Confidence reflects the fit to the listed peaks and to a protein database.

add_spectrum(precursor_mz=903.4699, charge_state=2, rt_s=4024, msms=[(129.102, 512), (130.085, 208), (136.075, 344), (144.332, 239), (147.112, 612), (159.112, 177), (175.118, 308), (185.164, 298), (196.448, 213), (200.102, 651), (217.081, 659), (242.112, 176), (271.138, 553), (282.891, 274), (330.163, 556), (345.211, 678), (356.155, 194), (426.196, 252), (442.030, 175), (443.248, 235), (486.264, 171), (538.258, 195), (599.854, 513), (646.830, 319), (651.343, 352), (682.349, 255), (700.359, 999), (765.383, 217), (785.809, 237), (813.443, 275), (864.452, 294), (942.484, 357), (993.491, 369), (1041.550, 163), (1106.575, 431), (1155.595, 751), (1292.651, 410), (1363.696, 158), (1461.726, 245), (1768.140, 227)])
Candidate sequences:
1) SELLAHNVELPSGNPTK, probability 99%
PTMs: none; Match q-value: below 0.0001; Precursor neutral mass: 1804.925 Da; Order taken from the database: S1-E2, P11-N14, P15-T16
Peaks accounted for: 700.359: y7, 1155.595: y11, 345.211: y3, 217.081: b2, 147.112: y1, 330.163: b3, 129.102: y1-H2O, 1106.575: b10, 1292.651: y12, 993.491: b9, 942.484: y9, 651.343: b6, 646.830: y12²⁺, 864.452: b8, 813.443: y8, 682.349: y13²⁺, 1461.726: b14, 443.248: b4, 765.383: b7, 130.085: y1-NH3, 356.155: int(PSGN), 242.112: int(PSG), 1041.550: y10, 1363.696: y13

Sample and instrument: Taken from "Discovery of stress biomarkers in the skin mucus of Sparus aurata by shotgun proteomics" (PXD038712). The specimen is from Sparus aurata. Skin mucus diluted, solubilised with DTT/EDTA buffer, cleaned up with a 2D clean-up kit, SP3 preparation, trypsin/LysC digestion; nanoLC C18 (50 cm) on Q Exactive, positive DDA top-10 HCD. Protease for the digest: trypsin. The peptides were measured on Q Exactive.